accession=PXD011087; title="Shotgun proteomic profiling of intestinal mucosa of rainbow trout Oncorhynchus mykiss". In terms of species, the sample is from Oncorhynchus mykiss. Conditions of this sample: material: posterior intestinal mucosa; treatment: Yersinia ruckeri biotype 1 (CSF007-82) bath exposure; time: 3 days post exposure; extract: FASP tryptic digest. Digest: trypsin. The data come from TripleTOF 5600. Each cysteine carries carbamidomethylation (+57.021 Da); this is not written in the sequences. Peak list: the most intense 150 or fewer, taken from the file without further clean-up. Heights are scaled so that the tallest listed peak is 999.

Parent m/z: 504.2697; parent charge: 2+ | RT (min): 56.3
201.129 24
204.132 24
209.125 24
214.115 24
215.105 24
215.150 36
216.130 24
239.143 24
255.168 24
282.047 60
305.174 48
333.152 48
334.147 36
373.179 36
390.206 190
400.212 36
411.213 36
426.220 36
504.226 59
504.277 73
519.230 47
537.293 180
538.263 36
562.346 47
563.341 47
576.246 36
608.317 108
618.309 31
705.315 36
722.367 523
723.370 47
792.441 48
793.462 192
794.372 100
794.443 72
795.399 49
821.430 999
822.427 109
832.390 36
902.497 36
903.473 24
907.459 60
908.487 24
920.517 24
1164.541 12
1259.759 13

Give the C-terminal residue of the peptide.
It is lysine (K).

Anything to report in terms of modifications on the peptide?
No modification to report.

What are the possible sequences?
SVVNAFWGK
Confidence: 99%

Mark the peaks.
- y2, 204.132
- internal-VN, 214.115
- internal-NAF, 333.152
- y3-NH3, 373.179
- y3, 390.206
- b4, 400.212
- y7 2+, 411.213
- internal-NAFW, 519.230
- y5, 608.317
- b6, 618.309
- y6, 722.367
- y6 isotope, 723.370
- y7, 821.430
- y7 isotope, 822.427
- y8-NH3, 903.473
- y8, 920.517